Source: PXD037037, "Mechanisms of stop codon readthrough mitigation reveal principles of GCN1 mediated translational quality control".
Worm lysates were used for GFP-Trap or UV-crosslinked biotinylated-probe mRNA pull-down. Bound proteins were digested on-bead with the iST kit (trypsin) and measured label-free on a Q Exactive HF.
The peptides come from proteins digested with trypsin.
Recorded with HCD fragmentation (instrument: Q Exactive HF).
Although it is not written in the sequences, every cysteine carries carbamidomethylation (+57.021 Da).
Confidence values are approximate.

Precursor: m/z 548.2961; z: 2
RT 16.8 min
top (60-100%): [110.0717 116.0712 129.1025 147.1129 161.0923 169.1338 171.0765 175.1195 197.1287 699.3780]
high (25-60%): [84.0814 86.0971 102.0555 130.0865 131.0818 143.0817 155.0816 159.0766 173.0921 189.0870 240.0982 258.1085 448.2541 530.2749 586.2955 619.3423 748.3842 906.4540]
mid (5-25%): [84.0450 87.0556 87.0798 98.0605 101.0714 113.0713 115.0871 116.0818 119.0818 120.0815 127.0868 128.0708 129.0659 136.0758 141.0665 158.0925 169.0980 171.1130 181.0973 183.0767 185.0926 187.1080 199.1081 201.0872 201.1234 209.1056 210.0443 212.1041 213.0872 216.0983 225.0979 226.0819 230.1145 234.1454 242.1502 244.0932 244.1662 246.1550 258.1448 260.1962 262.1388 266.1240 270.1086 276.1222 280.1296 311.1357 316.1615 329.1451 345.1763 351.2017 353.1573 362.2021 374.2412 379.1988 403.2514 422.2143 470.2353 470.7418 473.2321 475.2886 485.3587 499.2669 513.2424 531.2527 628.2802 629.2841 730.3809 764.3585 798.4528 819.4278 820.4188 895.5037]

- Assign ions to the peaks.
  immonium E-H2O	84.0450
immonium K-NH3	84.0814
immonium L/I	86.0971
immonium Q	101.0714
a1	102.0555
immonium H	110.0717
y1-H2O	129.1025
y1-NH3	130.0865
y1	147.1129
a2	173.0921
b2-H2O	183.0767
b2	201.0872
y2	234.1454
b3-H2O	280.1296
y3-NH3	345.1763
SHQ internal	353.1573
y3	362.2021
b4-H2O	379.1988
y8++	448.2541
y4	499.2669
y5	586.2955
y6	699.3780
y7	798.4528
y8	895.5037

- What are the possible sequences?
  EAPVISHQSK (confidence 99%)

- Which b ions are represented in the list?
  b2.

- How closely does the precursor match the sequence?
  The calculated m/z comes out at 548.2933, for an error of +5.1 ppm.

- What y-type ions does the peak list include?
  y1, y2, y3, y4, y5, y6, y7 and y8.

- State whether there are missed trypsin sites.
  None present.